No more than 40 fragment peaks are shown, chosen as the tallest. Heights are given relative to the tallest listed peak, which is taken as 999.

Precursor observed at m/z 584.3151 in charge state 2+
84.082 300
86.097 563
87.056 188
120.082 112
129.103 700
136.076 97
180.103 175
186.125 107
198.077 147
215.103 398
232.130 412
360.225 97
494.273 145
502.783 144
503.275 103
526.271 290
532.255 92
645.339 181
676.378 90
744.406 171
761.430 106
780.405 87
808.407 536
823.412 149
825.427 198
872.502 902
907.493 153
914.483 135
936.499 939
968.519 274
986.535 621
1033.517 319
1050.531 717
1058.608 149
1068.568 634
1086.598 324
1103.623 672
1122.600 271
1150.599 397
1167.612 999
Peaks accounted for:
imm K-NH3: 84.08
imm L/I: 86.10
imm N: 87.06
imm Y: 136.08
y2-NH3: 215.10
y2: 232.13
y3: 360.23
b4: 532.26
b5: 645.34
b6-CH4SO: 744.41
a6: 780.41
b6: 808.41
b7-CH4SO: 872.50
y7: 907.49
b7: 936.50
b8-NH3: 1033.52
b8: 1050.53
prec: 1167.61
Proposed peptides:
#1 IM[+15.9949]DRIYKNV, 0.99
Modifications: oxidation on M2; Elemental formula: C51H86N14O15S; Mass error: +3.3 ppm; Intensity explained: 55%; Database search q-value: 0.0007

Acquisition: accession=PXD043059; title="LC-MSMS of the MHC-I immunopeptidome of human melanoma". The analysed material came from Homo sapiens. Conditions of this sample: extract: MHC class I immunoprecipitated peptides. The peptides under study were measured in the absence of a protease digestion step. Run on orbitrap.